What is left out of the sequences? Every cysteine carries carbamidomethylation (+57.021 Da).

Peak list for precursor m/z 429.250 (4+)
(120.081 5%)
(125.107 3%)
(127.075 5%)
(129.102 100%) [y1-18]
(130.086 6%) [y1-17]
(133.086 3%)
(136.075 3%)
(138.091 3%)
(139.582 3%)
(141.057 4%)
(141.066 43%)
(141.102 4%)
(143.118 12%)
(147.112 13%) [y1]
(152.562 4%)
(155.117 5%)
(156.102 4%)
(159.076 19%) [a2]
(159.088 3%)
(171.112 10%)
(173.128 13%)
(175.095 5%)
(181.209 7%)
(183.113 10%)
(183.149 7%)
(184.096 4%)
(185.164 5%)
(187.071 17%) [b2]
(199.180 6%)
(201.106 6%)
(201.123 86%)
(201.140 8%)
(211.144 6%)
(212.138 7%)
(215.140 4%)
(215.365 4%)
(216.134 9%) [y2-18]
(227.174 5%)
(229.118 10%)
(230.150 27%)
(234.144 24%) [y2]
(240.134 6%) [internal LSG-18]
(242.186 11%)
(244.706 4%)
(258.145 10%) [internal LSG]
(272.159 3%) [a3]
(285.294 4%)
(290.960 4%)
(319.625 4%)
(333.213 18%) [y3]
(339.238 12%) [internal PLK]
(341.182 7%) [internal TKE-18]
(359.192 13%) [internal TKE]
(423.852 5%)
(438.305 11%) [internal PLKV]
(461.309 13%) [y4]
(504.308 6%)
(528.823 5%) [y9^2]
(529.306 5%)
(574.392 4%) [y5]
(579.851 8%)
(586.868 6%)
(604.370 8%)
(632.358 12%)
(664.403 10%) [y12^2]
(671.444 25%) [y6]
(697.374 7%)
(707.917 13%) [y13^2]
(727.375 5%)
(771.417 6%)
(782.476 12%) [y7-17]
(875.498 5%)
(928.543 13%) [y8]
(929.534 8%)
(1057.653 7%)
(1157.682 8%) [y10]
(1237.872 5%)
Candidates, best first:
1) ADLSGITKEQPLKVSK (99%)
Modifications: none
Explained intensity: 45%
Organism: Bos taurus

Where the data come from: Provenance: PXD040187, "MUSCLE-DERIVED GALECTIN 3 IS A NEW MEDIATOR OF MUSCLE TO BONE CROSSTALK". The sample originates from Mus musculus. Digested with trypsin. Spectra were acquired on Q Exactive.